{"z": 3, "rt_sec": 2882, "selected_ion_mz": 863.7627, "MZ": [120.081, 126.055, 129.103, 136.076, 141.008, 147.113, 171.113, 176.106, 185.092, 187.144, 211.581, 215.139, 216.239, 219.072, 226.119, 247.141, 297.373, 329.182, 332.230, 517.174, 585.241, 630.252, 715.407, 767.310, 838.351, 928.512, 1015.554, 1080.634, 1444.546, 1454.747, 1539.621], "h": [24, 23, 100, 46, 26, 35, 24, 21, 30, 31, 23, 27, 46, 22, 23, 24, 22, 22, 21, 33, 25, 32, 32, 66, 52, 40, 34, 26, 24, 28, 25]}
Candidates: {"[Acetyl]-MNDNIHAPTVPSGPTSGGVPRDLSK": "high"}
Calculated monoisotopic mass: 2588.2653 Da | Error: +0.4 ppm | Intensity explained: 45% | Cleavages seen: 9 of 24 | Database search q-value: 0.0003
Peak annotations:
y1-H2O 129.103
y1 147.113
b4 517.174
b5 630.252
y6 715.407
b6 767.310
b7 838.351
y9 928.512
y10 1015.554
y15 1454.747

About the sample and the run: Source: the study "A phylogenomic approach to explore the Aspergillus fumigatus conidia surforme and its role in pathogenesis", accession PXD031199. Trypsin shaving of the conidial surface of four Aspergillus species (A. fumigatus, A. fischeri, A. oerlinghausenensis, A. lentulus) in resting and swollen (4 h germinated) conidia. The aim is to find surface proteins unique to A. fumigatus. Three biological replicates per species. Recorded for this sample: material: conidial surface peptides (trypsin shaving); medium: potato dextrose agar. Cleavage enzyme: trypsin. For these measurements the instrument was Q Exactive HF.